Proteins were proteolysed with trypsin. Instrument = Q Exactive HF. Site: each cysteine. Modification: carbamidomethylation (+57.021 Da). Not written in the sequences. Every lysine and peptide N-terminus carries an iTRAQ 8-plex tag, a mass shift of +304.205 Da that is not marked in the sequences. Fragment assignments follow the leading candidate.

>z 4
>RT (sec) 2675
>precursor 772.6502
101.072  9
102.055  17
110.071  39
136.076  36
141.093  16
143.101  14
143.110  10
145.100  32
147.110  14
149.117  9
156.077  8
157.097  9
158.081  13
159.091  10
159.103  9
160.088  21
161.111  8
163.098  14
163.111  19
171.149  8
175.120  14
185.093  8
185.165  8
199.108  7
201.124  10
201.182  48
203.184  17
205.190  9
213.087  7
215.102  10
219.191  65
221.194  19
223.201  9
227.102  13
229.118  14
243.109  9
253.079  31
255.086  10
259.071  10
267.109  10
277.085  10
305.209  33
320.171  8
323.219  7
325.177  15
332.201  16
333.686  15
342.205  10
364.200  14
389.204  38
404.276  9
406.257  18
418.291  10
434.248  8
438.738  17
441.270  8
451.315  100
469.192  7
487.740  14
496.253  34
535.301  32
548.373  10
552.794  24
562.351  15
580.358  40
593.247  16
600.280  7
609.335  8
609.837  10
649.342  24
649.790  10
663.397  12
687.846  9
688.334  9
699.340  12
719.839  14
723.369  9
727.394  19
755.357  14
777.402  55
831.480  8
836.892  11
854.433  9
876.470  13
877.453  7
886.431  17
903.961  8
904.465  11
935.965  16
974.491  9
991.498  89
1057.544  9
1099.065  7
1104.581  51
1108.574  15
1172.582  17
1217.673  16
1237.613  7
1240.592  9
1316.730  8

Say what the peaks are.
451.315	y1 +K
580.358	y2 +E
727.394	y3 +M(+15.99)
364.200	y3^2+
1172.582	y8
719.839	y10^2+ +HE
755.357	y11^2+ +A
836.892	y12^2+ +Y
886.431	y13^2+ +V
935.965	y14^2+ +V
406.257	b1 +T
535.301	b2 +E
649.342	b3 +N
777.402	b4 +Q
876.470	b5 +V
991.498	b6 +D
1104.581	b7 +L
1217.673	b8 +L
1316.730	b9 +V
562.351	y2-H2O
663.397	y3-CH4SO
332.201	y3-CH4SO^2+
1108.574	y8-CH4SO
1237.613	y9-CH4SO
687.846	y10-CH4SO^2+
903.961	y14-CH4SO^2+
1057.544	b17-NH3^2+
441.270	internal-VDLL
101.072	imm Q
102.055	imm E
110.071	imm H
136.076	imm Y
904.465	y14-CH4SO^2+ isotope

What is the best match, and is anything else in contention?
* TENQVDLLVVYAHEGGTTEM(+15.99)EK (99%)